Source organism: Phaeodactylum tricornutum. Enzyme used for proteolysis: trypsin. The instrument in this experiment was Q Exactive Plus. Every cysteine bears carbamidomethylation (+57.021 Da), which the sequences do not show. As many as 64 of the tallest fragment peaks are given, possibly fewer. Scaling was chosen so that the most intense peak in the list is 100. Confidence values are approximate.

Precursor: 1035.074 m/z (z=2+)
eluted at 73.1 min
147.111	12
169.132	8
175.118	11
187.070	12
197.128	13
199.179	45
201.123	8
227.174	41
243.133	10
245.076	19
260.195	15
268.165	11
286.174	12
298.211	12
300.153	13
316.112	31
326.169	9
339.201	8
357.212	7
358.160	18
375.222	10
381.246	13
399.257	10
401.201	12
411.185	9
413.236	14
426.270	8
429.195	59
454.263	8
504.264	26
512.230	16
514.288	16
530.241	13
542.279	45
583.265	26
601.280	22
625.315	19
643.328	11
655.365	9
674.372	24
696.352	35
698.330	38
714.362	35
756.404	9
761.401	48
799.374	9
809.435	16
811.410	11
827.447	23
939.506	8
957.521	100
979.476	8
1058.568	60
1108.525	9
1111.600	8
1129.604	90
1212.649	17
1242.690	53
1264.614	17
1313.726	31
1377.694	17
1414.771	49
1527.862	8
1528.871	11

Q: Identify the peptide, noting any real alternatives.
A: IIADEITAIATPVSGIEDLK (confident)

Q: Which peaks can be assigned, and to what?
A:
957.521 → y9
1129.604 → y11
1058.568 → y10
429.195 → internal IADE
1242.690 → y12
1414.771 → y14
761.401 → y7
199.179 → a2
542.279 → b5
227.174 → b2
1313.726 → y13
316.112 → internal ADE
504.264 → y4
674.372 → y6
827.447 → b8
245.076 → internal DE
358.160 → internal DEI
809.435 → b8-H2O
514.288 → a5
260.195 → y2
413.236 → b4
197.128 → internal PV
300.153 → internal IAD
147.111 → y1
298.211 → b3
286.174 → internal ITA
187.070 → internal AD
1528.871 → y15 iso1
268.165 → internal ITA-H2O
243.133 → internal EI
399.257 → internal ITAI
375.222 → y3
655.365 → b6
756.404 → b7
1527.862 → y15
169.132 → internal PV-CO
454.263 → internal PVSGI
939.506 → y9-H2O
1111.600 → y11-H2O
357.212 → y3-H2O

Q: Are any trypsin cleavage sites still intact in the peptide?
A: Missed sites: 0.